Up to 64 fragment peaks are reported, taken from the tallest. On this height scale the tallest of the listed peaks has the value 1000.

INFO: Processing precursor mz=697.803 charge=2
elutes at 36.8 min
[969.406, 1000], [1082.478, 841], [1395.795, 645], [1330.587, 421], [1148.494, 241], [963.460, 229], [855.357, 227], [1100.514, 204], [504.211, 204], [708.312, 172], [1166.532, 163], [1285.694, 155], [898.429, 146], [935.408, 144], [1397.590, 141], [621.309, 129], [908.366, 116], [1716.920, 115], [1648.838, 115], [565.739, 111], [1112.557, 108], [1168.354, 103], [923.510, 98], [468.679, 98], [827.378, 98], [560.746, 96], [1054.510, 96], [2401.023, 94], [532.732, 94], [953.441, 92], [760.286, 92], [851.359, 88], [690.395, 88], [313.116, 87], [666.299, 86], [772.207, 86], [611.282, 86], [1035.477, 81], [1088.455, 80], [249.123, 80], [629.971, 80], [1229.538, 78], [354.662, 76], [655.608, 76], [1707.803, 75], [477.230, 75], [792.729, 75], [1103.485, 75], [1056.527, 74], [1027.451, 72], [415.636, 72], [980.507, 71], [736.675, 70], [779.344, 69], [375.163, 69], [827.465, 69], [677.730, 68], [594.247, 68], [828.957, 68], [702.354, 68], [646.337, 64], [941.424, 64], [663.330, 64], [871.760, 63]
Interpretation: TEHPENFNLM(ox)F
How sure: very high, 99%
Modified residues: oxidation on M10
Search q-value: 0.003
Protein: Tetratricopeptide repeat protein 7A (TTC7A, Q9ULT0)
Location: 594-604
Taxon: Homo sapiens
Precursor neutral mass: 1393.591 Da
Order taken from the database: T1-H3, P4-E5
Fragment ions:
- y2-CH4SO, 249.123
- y2, 313.116
- b6++, 354.662
- internal-NLM(ox), 375.163
- b9-H2O++, 532.732
- b5, 594.247
- b6, 708.312
- b7, 855.357
- y8-CH4SO, 963.460
- b8, 969.406
- y8, 1027.451
- b9, 1082.478
- y9-CH4SO, 1100.514
- b10, 1229.538

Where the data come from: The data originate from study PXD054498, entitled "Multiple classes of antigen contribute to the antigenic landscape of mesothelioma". The sample was sourced from Homo sapiens. Sample conditions: material: pleural effusion cells; clinical group: epithelioid malignant pleural mesothelioma; extract: HLA class I peptides (W6/32 immunoprecipitation). Protease treatment was omitted before the peptides were measured. These spectra were measured on Bruker Daltonics timsTOF series.